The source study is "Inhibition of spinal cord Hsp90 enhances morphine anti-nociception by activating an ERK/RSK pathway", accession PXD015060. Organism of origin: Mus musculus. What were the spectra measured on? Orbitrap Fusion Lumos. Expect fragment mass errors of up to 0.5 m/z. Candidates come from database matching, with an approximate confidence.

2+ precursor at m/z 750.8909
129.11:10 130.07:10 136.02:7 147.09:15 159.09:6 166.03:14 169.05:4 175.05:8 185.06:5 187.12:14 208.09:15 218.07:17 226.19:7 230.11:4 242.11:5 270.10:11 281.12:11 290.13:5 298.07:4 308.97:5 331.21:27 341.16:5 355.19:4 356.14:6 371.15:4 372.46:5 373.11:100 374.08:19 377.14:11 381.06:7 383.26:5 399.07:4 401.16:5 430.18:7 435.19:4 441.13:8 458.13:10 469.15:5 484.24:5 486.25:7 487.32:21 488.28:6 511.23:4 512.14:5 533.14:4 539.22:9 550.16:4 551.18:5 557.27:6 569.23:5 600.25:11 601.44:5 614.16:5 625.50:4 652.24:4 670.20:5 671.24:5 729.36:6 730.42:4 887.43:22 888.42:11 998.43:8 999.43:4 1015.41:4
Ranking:
#1 [Ammonia-loss]-QNM[Oxidation]LQGTEIGVLAK - very strong, 99%
Modified residues: ammonia loss on the N-terminus and oxidation on M3; Mass error: +1.2 ppm; Backbone bonds with an ion: 11 of 13; From protein: GTP:AMP phosphotransferase AK3, mitochondrial (Ak3, Q9WTP7); Measured neutral mass: 1499.767 Da; Order not fixed by the main ion series: Q1-N2, G6-T7
Assigned peaks:
  373.11 b3
  331.21 y3
  887.43 y9
  487.32 y5
  374.08 b3+i
  218.07 y2
  147.09 y1
  208.09 b2-H2O
  888.42 y9+i
  600.25 y6
  129.11 y1-H2O
  458.13 a4
  998.43 y10-NH3
  226.19 b2
  486.25 b4
  430.18 y4
  356.14 b3-NH3
  729.36 y7
  488.28 y5+i
  469.15 b4-NH3
  601.44 y6+i
  614.16 b5
  999.43 y10-NH3+i
  355.19 b3-H2O
  1015.41 y10